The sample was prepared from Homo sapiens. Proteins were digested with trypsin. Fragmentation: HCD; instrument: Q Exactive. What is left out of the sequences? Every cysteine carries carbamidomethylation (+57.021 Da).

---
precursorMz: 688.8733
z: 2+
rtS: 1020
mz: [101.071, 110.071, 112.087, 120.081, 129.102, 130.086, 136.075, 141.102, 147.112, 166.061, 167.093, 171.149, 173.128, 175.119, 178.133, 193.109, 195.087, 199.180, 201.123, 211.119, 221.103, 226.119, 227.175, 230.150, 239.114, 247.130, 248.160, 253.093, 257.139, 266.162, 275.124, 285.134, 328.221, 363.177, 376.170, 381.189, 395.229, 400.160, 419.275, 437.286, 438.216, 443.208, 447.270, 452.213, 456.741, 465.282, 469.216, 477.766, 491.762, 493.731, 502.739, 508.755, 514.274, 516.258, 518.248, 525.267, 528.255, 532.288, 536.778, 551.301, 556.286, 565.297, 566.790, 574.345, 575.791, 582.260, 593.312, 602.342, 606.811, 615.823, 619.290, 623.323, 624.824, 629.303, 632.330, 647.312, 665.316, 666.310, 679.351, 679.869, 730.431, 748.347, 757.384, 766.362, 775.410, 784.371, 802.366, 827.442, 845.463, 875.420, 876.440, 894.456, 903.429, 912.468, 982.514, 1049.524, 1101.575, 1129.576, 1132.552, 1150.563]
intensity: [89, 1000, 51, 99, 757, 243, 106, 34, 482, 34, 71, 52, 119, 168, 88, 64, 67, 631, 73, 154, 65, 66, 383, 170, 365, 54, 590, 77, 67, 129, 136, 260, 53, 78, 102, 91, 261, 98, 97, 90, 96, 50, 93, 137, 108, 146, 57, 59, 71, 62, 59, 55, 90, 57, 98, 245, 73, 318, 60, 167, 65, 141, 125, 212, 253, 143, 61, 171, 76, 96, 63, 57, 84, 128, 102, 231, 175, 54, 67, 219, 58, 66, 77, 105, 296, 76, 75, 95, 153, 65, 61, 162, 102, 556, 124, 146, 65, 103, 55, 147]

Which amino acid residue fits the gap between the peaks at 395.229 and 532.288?
Observed 137.059, residue mass 137.059, matched to histidine (H).

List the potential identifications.
#1 LLTHHKDHFTK - 99%

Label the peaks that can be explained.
{"imm H": 110.071, "imm F": 120.081, "y1-H2O": 129.102, "y1-NH3": 130.086, "y1": 147.112, "a2": 199.180, "internal-TH-CO": 211.119, "internal-TH-H2O": 221.103, "b2": 227.175, "y2-H2O": 230.150, "internal-TH": 239.114, "internal-HH-CO": 247.130, "y2": 248.160, "internal-DH": 253.093, "internal-HF-CO": 257.139, "internal-HK": 266.162, "internal-HH": 275.124, "internal-HF": 285.134, "b3": 328.221, "internal-THH": 376.170, "internal-HKD": 381.189, "y3": 395.229, "internal-DHF": 400.160, "a4": 437.286, "b4-H2O": 447.270, "y7²⁺": 456.741, "b4": 465.282, "b8²⁺": 491.762, "y4-H2O": 514.274, "y8-H2O²⁺": 516.258, "internal-HHKD": 518.248, "y8²⁺": 525.267, "internal-KDHF": 528.255, "y4": 532.288, "b9-H2O²⁺": 556.286, "b9²⁺": 565.297, "y9-H2O²⁺": 566.790, "a5": 574.345, "y9²⁺": 575.791, "b5": 602.342, "b10-H2O²⁺": 606.811, "b10²⁺": 615.823, "y10-H2O²⁺": 623.323, "y5-H2O": 629.303, "y10²⁺": 632.330, "y5": 647.312, "precursor-H2O²⁺": 679.869, "b6": 730.431, "y6": 775.410, "b7-H2O": 827.442, "b7": 845.463, "y7-H2O": 894.456, "y7": 912.468, "b8": 982.514, "y8": 1049.524, "b9": 1129.576, "y9-H2O": 1132.552, "y9": 1150.563}

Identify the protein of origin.
T-complex protein 1 subunit beta (CCT2, P78371), residues 171 to 181.

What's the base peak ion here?
Peak at m/z 110.071, assigned imm H: the immonium ion of histidine.

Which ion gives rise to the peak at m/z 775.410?
The peak at m/z 775.410 is the ion y6, which here means the last 6 residues (KDHFTK), charge 1+.